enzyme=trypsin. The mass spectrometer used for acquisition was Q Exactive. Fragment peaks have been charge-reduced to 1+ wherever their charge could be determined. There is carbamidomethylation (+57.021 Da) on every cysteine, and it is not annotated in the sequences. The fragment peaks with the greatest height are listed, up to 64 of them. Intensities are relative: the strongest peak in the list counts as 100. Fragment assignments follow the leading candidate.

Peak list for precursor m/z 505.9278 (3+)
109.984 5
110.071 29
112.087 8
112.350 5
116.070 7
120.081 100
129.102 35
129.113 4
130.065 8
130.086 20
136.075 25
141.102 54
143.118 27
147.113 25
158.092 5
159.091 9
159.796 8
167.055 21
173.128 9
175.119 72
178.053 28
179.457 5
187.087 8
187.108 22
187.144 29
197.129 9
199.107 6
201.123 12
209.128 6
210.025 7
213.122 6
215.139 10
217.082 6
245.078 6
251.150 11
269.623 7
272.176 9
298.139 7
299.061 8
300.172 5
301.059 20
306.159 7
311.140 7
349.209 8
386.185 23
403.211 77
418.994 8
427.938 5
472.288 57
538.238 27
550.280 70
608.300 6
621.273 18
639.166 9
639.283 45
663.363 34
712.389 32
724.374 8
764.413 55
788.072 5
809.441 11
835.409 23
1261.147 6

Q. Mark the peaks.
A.
ion	m/z
imm(F)	120.081
y3	403.211
y1	175.119
y4	550.280
y6	764.413
b5	639.283
y5	663.363
internal-TL-CO	187.144
imm(H)	110.071
b4	538.238
y3-NH3	386.185
b7-H2O	835.409
b5-H2O	621.273
internal-TL	215.139
internal-TL-H2O	197.129
imm(R-NH3)	112.087
b4²⁺	269.623
b5-H2O²⁺	311.140
y2	306.159
internal-ED	245.078
internal-DT	217.082
y1-NH3	158.092
a1	129.113

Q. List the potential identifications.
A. RHEDTLTLFPMR
Confidence: near certain, 99%
Could also be: none

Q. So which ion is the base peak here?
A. Peak at m/z 120.081, assigned imm(F): the immonium ion of phenylalanine.

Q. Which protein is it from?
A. Coagulation factor V (F5, P12259), residues 636 to 647.

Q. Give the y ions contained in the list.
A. y1, y2, y3, y4, y5 and y6.

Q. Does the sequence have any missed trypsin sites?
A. The peptide has 1, after R1.